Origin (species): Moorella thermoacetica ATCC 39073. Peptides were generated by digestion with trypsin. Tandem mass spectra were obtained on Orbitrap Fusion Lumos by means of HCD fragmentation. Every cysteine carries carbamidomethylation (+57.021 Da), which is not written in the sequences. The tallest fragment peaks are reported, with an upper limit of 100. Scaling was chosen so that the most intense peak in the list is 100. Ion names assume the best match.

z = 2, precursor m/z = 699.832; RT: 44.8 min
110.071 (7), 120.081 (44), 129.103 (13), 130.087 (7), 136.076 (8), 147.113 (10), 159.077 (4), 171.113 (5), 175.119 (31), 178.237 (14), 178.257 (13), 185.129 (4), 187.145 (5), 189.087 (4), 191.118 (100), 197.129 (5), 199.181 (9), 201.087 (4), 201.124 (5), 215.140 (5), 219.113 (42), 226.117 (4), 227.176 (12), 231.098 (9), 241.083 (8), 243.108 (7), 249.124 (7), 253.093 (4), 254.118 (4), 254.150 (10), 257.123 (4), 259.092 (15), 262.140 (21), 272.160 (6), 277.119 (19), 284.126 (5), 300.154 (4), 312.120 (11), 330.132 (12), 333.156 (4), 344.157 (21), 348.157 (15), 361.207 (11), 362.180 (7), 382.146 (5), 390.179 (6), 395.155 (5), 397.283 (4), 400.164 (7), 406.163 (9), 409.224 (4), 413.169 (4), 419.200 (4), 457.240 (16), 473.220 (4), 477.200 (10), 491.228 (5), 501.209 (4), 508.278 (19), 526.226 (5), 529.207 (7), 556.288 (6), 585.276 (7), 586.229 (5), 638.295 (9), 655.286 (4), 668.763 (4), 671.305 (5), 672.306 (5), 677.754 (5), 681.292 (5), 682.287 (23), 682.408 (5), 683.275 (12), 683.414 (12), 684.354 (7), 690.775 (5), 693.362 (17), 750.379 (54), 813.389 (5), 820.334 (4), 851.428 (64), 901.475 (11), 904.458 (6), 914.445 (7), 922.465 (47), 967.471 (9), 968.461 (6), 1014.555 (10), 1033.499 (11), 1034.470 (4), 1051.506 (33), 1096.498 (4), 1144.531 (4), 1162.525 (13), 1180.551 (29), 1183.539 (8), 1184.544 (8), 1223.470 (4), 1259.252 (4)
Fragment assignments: y1 +K (147.113), y2 +D (262.140), y3 +V (361.207), y4 +F (508.278), y6 +GQ (693.362), y7 +G (750.379), y8 +T (851.428), y9 +A (922.465), y10 +E (1051.506), y11 +E (1180.551), b2 +AF (219.113), b3 +E (348.157), b4 +E (477.200), y1-H2O (129.103), y1-NH3 (130.087), y9-H2O (904.458), y10-H2O (1033.499), a2 (191.118), int. TG (159.077), int. EA (201.087), int. EE-CO (231.098), int. EE-H2O (241.083), int. GGQ (243.108), int. FE-CO (249.124), int. EE (259.092), int. FE (277.119), int. EEA-H2O (312.120), int. EEA (330.132), int. GQF (333.156), int. TGGQ (344.157), int. GGQF (390.179), int. FEE (406.163), immonium F (120.081)
Candidate: AFEEATGGQFVDK [very high, 99%]
Molecular formula: C62H91N15O22
Monoisotopic mass: 1397.6463 Da
Backbone bonds with an ion: 10 of 12
Observed mass: 1397.649 Da